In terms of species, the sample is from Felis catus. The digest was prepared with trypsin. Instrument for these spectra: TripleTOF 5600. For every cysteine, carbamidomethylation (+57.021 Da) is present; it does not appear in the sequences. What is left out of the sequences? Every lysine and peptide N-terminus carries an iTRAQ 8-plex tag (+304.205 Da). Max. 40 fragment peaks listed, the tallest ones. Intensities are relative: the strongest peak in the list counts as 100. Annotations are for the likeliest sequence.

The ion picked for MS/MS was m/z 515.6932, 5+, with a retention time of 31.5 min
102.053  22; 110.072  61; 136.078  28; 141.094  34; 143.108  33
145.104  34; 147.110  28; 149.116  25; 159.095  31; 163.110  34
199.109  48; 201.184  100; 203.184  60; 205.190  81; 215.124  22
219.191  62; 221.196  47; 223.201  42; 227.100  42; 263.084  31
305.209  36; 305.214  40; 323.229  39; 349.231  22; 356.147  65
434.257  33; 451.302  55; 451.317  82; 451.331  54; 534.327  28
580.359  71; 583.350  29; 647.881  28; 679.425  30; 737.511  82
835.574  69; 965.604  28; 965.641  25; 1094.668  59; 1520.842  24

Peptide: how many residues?
14 residues in total.

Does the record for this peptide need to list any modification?
No modifications to list.

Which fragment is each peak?
451.317: y1+, 580.359: y2+, 679.425: y3+, 737.511: b1+, 1094.668: b4+, 583.350: b5++, 647.881: b6++, 1520.842: b8+, 356.147: EPE internal, 305.214: whole tag

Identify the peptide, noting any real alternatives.
KVEEAEPEEFVVEK (prob. 99%)

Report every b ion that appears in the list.
b1, b4, b5, b6 and b8.

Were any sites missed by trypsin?
1 in total, after K1.

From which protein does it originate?
Chromobox 3 (CBX3, A0ABI7XN01), residues 205 to 218.

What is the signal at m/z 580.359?
For m/z 580.359, the assignment is y2+: the last 2 residues (EK), charge 1+.